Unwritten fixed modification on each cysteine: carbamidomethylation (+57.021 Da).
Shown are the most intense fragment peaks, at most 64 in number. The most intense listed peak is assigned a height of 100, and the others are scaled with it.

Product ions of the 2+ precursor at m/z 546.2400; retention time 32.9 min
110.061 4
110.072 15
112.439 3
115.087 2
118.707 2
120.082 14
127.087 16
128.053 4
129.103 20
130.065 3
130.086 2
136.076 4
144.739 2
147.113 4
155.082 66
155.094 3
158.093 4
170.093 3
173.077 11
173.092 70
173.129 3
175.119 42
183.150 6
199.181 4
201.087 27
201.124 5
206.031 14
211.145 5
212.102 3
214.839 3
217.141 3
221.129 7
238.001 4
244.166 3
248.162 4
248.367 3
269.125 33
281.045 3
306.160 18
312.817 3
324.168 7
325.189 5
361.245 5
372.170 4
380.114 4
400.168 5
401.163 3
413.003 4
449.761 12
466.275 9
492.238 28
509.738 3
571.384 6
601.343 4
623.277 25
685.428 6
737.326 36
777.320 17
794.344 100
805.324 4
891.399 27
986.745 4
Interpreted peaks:
mz,ion
794.344,y6
173.092,a2
155.082,internal PG
175.119,y1
737.326,y5
269.125,internal PGN
492.238,y3
201.087,b2
891.399,y7
623.277,y4
306.160,y2
777.320,y6-17
127.087,internal PG-28
400.168,internal PGNM
158.093,y1-17
Peptide matches:
- AEPGNMWMR: very strong, 99%
Formula: C46H70N14O13S2
Source protein: Zinc finger and BTB domain-containing protein 18 (ZBTB18, Q99592)
Species: Homo sapiens
Residues whose order the peaks leave open: A1-E2

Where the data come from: Origin (species): Homo sapiens. Fragmentation mode: HCD.